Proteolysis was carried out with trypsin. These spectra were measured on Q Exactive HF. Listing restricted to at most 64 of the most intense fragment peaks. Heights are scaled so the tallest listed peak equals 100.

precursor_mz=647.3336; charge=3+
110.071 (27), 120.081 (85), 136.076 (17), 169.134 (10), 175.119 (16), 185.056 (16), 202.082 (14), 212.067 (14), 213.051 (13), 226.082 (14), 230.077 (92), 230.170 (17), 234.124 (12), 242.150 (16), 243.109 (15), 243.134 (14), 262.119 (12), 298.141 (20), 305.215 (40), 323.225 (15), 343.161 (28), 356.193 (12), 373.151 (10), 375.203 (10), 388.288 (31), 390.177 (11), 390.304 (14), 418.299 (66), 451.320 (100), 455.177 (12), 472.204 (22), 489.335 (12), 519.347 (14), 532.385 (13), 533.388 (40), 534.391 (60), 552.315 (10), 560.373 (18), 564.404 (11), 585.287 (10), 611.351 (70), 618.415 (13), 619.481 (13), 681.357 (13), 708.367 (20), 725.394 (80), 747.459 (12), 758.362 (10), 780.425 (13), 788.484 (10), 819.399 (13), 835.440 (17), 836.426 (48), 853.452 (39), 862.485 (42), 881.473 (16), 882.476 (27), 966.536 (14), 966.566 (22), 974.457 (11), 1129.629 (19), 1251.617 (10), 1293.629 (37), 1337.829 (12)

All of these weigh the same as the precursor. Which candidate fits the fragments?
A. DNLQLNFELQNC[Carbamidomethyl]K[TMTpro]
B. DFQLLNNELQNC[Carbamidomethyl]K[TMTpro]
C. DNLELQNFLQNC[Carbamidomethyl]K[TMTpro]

C
b and y ions that find a matching peak: 8 for A, 6 for B and 10 for C.

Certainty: firm
Explained peaks: 120.081 -> immonium F, 202.082 -> a2, 212.067 -> b2-18, 213.051 -> b2-17, 230.077 -> b2, 234.124 -> NF-28 internal, 242.150 -> LQ internal, 243.109 -> QN internal, 243.134 -> LE internal, 262.119 -> NF internal, 305.215 -> tag ion, 343.161 -> b3, 356.193 -> LQN internal, 375.203 -> NFL internal, 390.177 -> QNF internal, 451.320 -> y1, 455.177 -> b4-17, 472.204 -> b4, 585.287 -> b5, 611.351 -> y2, 708.367 -> y3-17, 725.394 -> y3, 835.440 -> y4-18, 836.426 -> y4-17, 853.452 -> y4, 966.536 -> y5, 974.457 -> b8